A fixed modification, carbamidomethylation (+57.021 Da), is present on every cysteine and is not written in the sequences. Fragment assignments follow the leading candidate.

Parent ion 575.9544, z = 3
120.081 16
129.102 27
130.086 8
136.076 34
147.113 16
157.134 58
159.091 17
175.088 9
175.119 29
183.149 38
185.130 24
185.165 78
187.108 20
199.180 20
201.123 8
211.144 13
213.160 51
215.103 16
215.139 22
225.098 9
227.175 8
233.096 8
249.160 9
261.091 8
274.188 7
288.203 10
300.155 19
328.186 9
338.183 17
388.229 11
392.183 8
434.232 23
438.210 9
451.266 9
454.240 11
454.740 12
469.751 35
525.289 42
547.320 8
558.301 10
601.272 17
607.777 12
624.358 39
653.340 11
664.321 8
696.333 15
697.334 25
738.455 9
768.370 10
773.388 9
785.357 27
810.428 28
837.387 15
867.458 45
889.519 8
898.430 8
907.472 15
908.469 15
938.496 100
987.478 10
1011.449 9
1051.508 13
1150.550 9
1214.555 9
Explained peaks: 129.10 -> y1-18 | 130.09 -> y1-17 | 136.08 -> imm. Y | 147.11 -> y1 | 157.13 -> a2 | 185.13 -> b2 | 300.16 -> b3 | 558.30 -> y5-64 | 607.78 -> y10(2+) | 664.32 -> y11(2+) | 773.39 -> y7-64 | 837.39 -> y7 | 1150.55 -> y10-64 | 1214.56 -> y10
Ranked matches: {"ALDVIYDVTNGDM[Oxidation]RK": "probable, 90%"}
PTMs: oxidation on M13
Formula: C73H120N20O26S
Mass error: +0.6 ppm
Share of listed intensity explained: 21%
Backbone bonds with an ion: 6 of 14
Measured neutral mass: 1724.841 Da
Residues whose order the peaks leave open: A1-L2, Y6-V8, T9-R14

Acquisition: Sample conditions: organism: Metallosphaera javensis; material: whole cells; treatment: none (host monoculture). Protease used: trypsin. Tandem mass spectra were obtained on Orbitrap Exploris 480 by means of HCD fragmentation.